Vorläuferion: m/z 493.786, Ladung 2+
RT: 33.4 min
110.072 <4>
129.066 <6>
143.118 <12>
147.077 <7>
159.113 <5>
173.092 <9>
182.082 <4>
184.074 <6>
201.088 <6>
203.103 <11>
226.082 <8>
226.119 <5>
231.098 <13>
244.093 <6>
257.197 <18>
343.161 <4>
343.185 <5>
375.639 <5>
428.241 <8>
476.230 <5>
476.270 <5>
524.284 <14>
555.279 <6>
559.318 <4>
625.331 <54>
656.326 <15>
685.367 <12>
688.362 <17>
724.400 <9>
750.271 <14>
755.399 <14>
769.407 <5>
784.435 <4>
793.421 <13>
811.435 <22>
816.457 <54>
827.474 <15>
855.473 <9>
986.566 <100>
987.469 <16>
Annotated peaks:
  559.32 y5
  688.36 y6 +E
  816.46 y7 +K
  784.44 b7
  855.47 b8 +A
  428.24 b8++
  143.12 a2
  827.47 a8
  986.57 p
Match: GLKEREAAL (0.98)
Chemical formula: C42H75N13O14
Bonds covered: 5 of 8
Source protein: Zinc finger protein 609 (ZNF609, O15014)
Position in protein: 1028-1036
Protein's organism: Homo sapiens

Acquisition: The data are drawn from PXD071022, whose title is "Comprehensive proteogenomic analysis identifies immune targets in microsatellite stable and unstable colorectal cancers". Organism: Homo sapiens. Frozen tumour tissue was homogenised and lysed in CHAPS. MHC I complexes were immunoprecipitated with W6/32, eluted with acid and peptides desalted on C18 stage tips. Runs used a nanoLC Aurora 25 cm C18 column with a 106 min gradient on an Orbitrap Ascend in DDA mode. Take into account that no protease digestion was applied to these peptides. Tandem mass spectra were obtained on Orbitrap Ascend.